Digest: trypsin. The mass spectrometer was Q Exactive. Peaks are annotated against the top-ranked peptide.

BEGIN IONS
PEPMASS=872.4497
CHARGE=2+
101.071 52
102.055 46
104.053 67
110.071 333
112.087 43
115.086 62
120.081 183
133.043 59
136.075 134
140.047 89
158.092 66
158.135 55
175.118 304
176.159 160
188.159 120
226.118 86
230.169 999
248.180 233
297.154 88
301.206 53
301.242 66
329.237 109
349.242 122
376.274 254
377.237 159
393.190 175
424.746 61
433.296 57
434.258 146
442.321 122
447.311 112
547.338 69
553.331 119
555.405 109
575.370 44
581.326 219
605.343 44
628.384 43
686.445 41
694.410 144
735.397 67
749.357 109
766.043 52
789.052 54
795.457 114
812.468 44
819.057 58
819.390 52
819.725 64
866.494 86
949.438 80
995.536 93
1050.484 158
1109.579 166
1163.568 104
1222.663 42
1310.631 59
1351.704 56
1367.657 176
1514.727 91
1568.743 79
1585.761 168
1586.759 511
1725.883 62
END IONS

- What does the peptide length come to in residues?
  The peptide is 13 residues long.

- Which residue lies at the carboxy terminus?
  Arginine, written R.

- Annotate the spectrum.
  y1 at 175.12 | y3 at 393.19 | y6 at 749.36 | y8 at 949.44 | y9 at 1050.48 | y10 at 1163.57 | y11 at 1310.63 | y12 at 1367.66 | b1 at 377.24 | b2 at 434.26 | b3 at 581.33 | b4 at 694.41 | b5 at 795.46 | b6 at 866.49 | b7 at 995.54 | b8 at 1109.58 | b9 at 1222.66 | b10 at 1351.70 | y1-NH3 at 158.09 | a1 at 349.24 | a3 at 553.33 | imm. E at 102.06 | imm. M at 104.05 | imm. R-NH3 at 112.09 | imm. F at 120.08 | tag ion at 230.17

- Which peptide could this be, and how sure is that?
  [+229.1629]-FGFITAENIESMR
Confidence: 0.99